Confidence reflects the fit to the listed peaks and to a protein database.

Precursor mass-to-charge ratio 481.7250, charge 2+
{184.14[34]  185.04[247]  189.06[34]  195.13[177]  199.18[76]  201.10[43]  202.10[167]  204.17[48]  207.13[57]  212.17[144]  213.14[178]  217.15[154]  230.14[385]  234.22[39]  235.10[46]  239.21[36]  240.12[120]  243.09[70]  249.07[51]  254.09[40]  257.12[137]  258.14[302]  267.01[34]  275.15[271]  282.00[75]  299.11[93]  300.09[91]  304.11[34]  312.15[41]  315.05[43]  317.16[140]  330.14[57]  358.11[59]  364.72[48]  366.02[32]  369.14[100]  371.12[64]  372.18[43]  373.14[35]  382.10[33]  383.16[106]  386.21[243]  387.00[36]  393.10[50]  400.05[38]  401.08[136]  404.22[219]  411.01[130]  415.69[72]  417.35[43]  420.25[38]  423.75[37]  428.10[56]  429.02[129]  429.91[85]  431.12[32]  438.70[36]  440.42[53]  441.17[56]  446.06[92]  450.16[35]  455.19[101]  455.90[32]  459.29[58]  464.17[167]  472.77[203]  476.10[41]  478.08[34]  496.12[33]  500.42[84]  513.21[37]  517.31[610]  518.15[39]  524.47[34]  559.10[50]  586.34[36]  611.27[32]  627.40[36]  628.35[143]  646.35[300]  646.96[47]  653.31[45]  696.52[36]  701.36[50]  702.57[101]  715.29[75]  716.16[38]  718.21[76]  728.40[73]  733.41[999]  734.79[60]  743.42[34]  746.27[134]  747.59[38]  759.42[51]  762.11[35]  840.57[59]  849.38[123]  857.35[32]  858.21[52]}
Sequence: DNSELEQK
Estimated confidence: confident
Close rivals: none close
Calculated mass: 961.4353 Da
Error: +0.2 ppm
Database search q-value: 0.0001
Observed mass: 961.435 Da
Assigned peaks:
275.15: y2
404.22: y3
517.31: y4
646.35: y5
733.41: y6
230.14: b2
317.16: b3
446.06: b4
257.12: y2-H2O
258.14: y2-NH3
386.21: y3-H2O
628.35: y5-H2O
212.17: b2-H2O
213.14: b2-NH3
299.11: b3-H2O
428.10: b4-H2O
202.10: a2
472.77: prec-H2O++
518.15: y4 iso1

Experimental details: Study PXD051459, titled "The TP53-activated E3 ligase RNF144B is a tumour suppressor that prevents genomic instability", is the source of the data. organism=Mus musculus. Experimental condition: material: oncogene-expressing (E1A, HRas G12V) mouse embryonic fibroblasts; genotype: control shRNA (Renilla); medium: DMEM with 10% FBS. Protease: trypsin. Acquisition details: instrument Orbitrap Eclipse, fragmentation HCD. Low-resolution MS/MS; allow 0.5 m/z on fragment masses.